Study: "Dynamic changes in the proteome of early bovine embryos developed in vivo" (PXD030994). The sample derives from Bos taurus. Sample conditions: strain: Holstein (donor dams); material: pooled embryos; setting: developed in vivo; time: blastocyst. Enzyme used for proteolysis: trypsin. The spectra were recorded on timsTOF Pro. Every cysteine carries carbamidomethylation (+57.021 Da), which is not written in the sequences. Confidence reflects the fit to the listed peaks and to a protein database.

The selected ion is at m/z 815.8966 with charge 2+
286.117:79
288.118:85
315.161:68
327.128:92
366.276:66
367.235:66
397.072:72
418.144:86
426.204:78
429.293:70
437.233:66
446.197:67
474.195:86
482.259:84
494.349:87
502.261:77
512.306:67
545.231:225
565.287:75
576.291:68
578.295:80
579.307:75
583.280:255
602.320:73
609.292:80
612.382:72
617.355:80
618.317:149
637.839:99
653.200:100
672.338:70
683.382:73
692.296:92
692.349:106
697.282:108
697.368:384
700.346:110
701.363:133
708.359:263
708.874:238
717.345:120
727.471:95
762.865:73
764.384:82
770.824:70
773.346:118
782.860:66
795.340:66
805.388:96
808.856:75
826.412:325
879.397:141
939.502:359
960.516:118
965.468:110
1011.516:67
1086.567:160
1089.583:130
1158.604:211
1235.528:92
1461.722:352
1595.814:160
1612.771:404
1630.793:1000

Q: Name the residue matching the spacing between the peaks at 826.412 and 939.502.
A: The gap is 113.090, which matches leucine or isoleucine (L/I), residue mass 113.084.

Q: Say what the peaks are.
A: b3 at 288.118, b4 at 474.195, b5 at 545.231, y10++ at 579.307, y11++ at 672.338, b6 at 692.296, y12-NH3++ at 692.349, y6 at 697.368, b12++ at 700.346, b7 at 805.388, y7 at 826.412, y8 at 939.502, y9 at 1086.567, precursor at 1630.793

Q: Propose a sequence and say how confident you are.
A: ETGWAFLELHTNGR, 0.99